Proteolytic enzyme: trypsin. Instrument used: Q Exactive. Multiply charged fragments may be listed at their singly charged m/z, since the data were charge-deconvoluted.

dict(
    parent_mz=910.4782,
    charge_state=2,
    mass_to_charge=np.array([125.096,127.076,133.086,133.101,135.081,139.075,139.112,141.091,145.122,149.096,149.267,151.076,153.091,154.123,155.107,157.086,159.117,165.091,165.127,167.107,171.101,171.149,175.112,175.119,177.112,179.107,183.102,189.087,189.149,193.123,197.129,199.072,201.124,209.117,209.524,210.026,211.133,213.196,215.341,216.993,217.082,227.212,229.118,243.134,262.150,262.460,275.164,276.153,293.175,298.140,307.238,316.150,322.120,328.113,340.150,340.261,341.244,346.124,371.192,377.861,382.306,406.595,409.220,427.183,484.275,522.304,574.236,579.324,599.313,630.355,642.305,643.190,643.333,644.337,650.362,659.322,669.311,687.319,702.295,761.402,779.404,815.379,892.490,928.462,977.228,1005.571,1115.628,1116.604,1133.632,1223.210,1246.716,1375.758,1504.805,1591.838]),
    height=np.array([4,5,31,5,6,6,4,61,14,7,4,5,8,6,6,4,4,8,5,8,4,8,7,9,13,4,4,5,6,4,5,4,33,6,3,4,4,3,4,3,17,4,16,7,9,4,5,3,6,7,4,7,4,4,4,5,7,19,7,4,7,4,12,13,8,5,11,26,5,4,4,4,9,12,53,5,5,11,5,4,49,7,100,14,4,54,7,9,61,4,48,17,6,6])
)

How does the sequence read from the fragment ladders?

The uncharged mass of the precursor at m/z 910.4782 (2+) is 1818.942 Da.

y series, reading in from the C-terminus, initial value water plus a proton (19.018):
y1 175.119: +156.101 = R
y2 262.150: +87.031 = S
y3 409.220: +147.070 = F
y4 522.304: +113.084 = L/I
y5 579.324: +57.020 = G
y6 650.362: +71.038 = A
y7 779.404: +129.042 = E
y8 892.490: +113.086 = L/I
y9 1005.571: +113.081 = L/I
y10 1133.632: +128.061 = Q
y11 1246.716: +113.084 = L/I
y12 1375.758: +129.042 = E
y13 1504.805: +129.047 = E
y14 1591.838: +87.033 = S
From the last y ion to the whole peptide (MH+): 228.11 = a gap (could be D + L/I, or E + V, or M + P, in either order)

For the b series, read from the N-terminus and start from a proton (1.007):
b2 229.118: +228.111 = a gap (could be D + L/I, or E + V, or M + P, in either order)
b3 316.150: +87.032 = S
b5 574.236: +258.086 = tentatively E + E
b6 687.319: +113.083 = L/I
b7 815.379: +128.060 = Q
b8 928.462: +113.083 = L/I

Reading, N- to C-terminus: (228.111 Da)SEELQLLEAGLFSR (unresolved stretches are given as masses). L is written for L/I.

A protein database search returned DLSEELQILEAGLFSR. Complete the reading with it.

DL weighs 228.111, for the gap of 228.111.
Its calculated mass is 1818.936 Da, and the precursor gives 1818.942.

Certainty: 0.99
Peak labels: 175.119 y1 | 262.150 y2 | 409.220 y3 | 522.304 y4 | 579.324 y5 | 650.362 y6 | 779.404 y7 | 892.490 y8 | 1005.571 y9 | 1133.632 y10 | 1246.716 y11 | 1375.758 y12 | 1504.805 y13 | 1591.838 y14 | 229.118 b2 | 316.150 b3 | 574.236 b5 | 687.319 b6 | 815.379 b7 | 928.462 b8 | 1115.628 y10-H2O | 1116.604 y10-NH3 | 298.140 b3-H2O | 427.183 b4-H2O | 669.311 b6-H2O | 201.124 a2 | 659.322 a6 | 189.087 internal SE-CO | 199.072 internal SE-H2O | 217.082 internal SE | 243.134 internal EL | 328.113 internal SEE-H2O | 346.124 internal SEE | 371.192 internal ELQ | 484.275 internal ELQI